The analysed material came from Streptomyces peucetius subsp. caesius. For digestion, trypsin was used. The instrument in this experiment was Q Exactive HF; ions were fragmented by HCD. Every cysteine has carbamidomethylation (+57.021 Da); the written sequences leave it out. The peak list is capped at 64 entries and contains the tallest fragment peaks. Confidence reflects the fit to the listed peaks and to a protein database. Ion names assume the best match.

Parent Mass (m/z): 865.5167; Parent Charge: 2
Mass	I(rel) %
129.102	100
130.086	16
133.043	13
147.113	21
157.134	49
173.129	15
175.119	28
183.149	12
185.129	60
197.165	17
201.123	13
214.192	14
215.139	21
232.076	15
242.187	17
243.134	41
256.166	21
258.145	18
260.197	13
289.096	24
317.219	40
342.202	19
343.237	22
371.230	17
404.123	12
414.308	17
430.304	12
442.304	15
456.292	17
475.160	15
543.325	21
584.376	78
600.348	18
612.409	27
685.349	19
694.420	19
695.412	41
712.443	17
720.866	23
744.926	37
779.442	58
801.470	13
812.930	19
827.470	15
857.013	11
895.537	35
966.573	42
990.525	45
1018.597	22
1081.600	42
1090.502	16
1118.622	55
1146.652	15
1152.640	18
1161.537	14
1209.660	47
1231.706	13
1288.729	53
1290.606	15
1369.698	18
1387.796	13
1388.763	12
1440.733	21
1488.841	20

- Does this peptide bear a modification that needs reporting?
  No reportable modification.

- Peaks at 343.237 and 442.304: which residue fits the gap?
  Spacing 99.067 -> valine (V), residue mass 99.068.

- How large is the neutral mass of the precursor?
  1729.019 Da, from (m/z − 1.00728) × 2.

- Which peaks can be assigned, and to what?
  147.11	y1 +K
260.20	y2 +L
317.22	y3 +G
430.30	y4 +L
584.38	y6 +PG
712.44	y7 +Q
827.47	y8 +D
990.53	y9 +Y
1118.62	y10 +K
1231.71	y11 +I
1288.73	y12 +G
1387.80	y13 +V
1488.84	y14 +T
744.93	y14(2+)
801.47	y15(2+) +I
242.19	b2 +KI
343.24	b3 +T
442.30	b4 +V
612.41	b6 +GI
1018.60	b9 +KYD
1146.65	b10 +Q
129.10	y1-18
130.09	y1-17
695.41	y7-17
214.19	a2
414.31	a4
258.15	internal-TVG
371.23	internal-ITVG

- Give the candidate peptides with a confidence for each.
  KITVGIKYDQPGLGLK, 99%

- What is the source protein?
  Glutamate ABC transporter substrate-binding protein (OGH68_27325, A0ABY6ICR7), residues 40 to 55.

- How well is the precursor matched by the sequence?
  Error +2.9 ppm vs. calculated m/z 865.5142.

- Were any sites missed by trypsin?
  Missed cleavage count: 2; located after K1 and K7.

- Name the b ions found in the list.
  b2, b3, b4, b6, b9 and b10.